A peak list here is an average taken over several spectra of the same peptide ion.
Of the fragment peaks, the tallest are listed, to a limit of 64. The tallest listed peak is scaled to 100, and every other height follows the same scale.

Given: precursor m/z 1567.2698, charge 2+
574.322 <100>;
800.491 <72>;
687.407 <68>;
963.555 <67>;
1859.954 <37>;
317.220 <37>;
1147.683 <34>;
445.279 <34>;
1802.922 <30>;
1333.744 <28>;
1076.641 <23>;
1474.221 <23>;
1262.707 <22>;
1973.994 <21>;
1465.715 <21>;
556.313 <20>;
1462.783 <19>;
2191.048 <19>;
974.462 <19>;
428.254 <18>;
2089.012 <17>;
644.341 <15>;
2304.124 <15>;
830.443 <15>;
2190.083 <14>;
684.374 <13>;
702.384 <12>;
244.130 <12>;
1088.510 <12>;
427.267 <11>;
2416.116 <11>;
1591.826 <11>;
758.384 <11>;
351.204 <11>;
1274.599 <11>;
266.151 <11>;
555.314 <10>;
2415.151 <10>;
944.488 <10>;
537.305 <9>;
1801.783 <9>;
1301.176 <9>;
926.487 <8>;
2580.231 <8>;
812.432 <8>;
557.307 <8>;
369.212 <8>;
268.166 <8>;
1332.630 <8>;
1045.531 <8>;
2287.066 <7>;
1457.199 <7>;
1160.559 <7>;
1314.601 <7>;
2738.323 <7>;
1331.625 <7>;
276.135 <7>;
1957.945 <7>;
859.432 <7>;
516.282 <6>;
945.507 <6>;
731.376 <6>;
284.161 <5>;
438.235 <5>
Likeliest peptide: VSPIGTFQNTDNGPNEEADALYLIEQLGK (99%)
Modifications: none | Formula: C137H213N35O49 | Bond coverage: 22 of 28 | Protein match: N-ethylmaleimide reductase (nemA, P77258) | Protein positions: 235-263
Fragment assignments: 317.220 y3 +LGK, 445.279 y4 +Q, 574.322 y5 +E, 687.407 y6 +I, 800.491 y7 +L, 963.555 y8 +Y, 1076.641 y9 +L, 1147.683 y10 +A, 1262.707 y11 +D, 1333.744 y12 +A, 1462.783 y13 +E, 1591.826 y14 +E, 1802.922 y16 +PN, 1859.954 y17 +G, 1973.994 y18 +N, 2089.012 y19 +D, 2190.083 y20 +T, 2304.124 y21 +N, 1474.221 y27^2, 284.161 b3 +VSP, 555.314 b6 +IGT, 702.384 b7 +F, 830.443 b8 +Q, 944.488 b9 +N, 1045.531 b10 +T, 1160.559 b11 +D, 1274.599 b12 +N, 1331.625 b13 +G, 427.267 y4-H2O, 428.254 y4-NH3, 556.313 y5-H2O, 2287.066 y21-NH3, 2415.151 y22-NH3, 1465.715 y27-NH3^2, 266.151 b3-H2O, 537.305 b6-H2O, 684.374 b7-H2O, 812.432 b8-H2O, 926.487 b9-H2O, 1314.601 b13-NH3, 268.166 int PIG, 276.135 int FQ, 369.212 int PIGT, 516.282 int PIGTF, 644.341 int PIGTFQ, 557.307 y5-H2O M+1, 945.507 b9 M+1, 1332.630 b13 M+1, 2416.116 y22-NH3 M+1

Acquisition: Organism(s): Escherichia coli. Ion dissociation was performed by HCD.